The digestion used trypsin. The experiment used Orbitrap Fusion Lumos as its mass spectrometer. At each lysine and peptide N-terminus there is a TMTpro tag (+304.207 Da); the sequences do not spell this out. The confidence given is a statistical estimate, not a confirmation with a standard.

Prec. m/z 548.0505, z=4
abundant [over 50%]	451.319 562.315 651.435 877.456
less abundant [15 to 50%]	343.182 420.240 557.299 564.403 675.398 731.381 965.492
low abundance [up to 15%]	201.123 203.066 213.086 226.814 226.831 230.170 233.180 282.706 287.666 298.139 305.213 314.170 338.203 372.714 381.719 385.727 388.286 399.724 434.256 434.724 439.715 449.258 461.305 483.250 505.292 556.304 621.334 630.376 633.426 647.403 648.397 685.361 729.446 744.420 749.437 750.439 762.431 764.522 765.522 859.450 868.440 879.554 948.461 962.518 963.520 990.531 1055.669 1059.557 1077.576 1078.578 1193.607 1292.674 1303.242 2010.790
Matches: {"DHQIVVDIPHGEAWLR": "99%"}
Modified residues: only the fixed ones
Calculated monoisotopic mass: 2188.1714 Da
Mass error: +0.7 ppm
Intensity explained: 24%
Bonds covered: 10 of 15
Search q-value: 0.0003
Observed mass: 2188.173 Da
Residues the ladder does not order: G11-R16
Labelled peaks: cleaved tag 305.213, int VVD 314.170, b3^2+ 343.182, b4^2+ 399.724, b1 420.240, y7^2+ 434.724, b5^2+ 449.258, y8^2+ 483.250, b7^2+ 556.304, b2 557.299, b3 685.361, y6 731.381, y7 868.440, y8-NH3 948.461, y8 965.492, y9 1078.578, y10 1193.607, y11 1292.674